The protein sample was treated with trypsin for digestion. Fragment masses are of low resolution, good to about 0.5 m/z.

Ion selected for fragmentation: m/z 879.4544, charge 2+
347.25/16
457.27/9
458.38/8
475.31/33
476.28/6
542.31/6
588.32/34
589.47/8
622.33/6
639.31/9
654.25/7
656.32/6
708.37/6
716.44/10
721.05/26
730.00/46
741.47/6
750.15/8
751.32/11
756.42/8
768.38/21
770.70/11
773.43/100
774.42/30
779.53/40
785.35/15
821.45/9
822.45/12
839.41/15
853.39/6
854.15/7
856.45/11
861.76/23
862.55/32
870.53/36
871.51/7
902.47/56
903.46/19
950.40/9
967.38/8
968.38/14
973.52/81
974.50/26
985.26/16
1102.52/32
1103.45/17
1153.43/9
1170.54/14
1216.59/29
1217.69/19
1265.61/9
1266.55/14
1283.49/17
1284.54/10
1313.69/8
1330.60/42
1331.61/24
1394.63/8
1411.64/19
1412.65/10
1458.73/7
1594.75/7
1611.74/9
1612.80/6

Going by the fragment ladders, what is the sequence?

The precursor at m/z 879.4544, charge 2+, has a neutral mass of 1756.894 Da.

We read the y series from the C-terminus, starting from water plus a proton (19.018):
y? 347.25: +328.23 = an unread stretch
y? 475.31: +128.06 = K/Q
y? 588.32: +113.01 = L/I
y? 716.44: +128.12 = K/Q
y? 773.43: +56.99 = G
y? 902.47: +129.04 = E
y? 973.52: +71.05 = A
y? 1102.52: +129.00 = E
y? 1216.59: +114.07 = N
y? 1330.60: +114.01 = N
y? 1458.73: +128.13 = K/Q
Step from the final y ion to the whole peptide (MH+): 299.17 = a mass that would fit L/I + W

b ladder from the N-terminus, baseline proton = 1.007:
b? 542.31: +541.30 = an unread stretch
b? 656.32: +114.01 = N
b? 785.35: +129.03 = E
b? 856.45: +71.10 = A
b? 1170.54: +314.09 = a mass that would fit K/Q + W
b? 1283.49: +112.95 = L/I
b? 1411.64: +128.15 = K/Q
b? 1611.74: +200.10 = a mass that would fit A + E, or L/I + S, or T + V
Going from the last b ion to the whole peptide (MH+ minus water): 128.15 = K/Q

These singly charged ions give only part of the sequence: {299.17}(K/Q)NNEAEG(K/Q)L(K/Q){200.10}(K/Q). L = Leu or Ile.

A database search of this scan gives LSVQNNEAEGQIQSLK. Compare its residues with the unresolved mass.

LSV weighs 299.185, for the gap of 299.17.
SL weighs 200.116, for the gap of 200.10.
The whole peptide comes to 1756.896 Da, against 1756.894 measured.

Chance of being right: 0.99
Explained peaks: 347.25: y3; 457.27: y4-H2O; 475.31: y4; 476.28: y4+i; 542.31: b5; 588.32: y5; 589.47: y5+i; 639.31: b6-NH3; 656.32: b6; 716.44: y6; 721.05: y13-H2O(2+); 730.00: y13(2+); 756.42: y7-NH3; 768.38: b7-NH3; 773.43: y7; 774.42: y7+i; 779.53: y14(2+); 785.35: b7; 839.41: b8-NH3; 856.45: b8; 870.53: parent-H2O(2+); 902.47: y8; 903.46: y8+i; 967.38: b9-H2O; 968.38: b9-NH3; 973.52: y9; 974.50: y9+i; 1102.52: y10; 1103.45: y10+i; 1153.43: b11-NH3; 1170.54: b11; 1216.59: y11; 1217.69: y11+i; 1265.61: b12-H2O; 1266.55: b12-NH3; 1283.49: b12; 1284.54: b12+i; 1313.69: y12-NH3; 1330.60: y12; 1331.61: y12+i; 1394.63: b13-NH3; 1411.64: b13; 1412.65: b13+i; 1458.73: y13; 1594.75: b15-NH3; 1611.74: b15; 1612.80: b15+i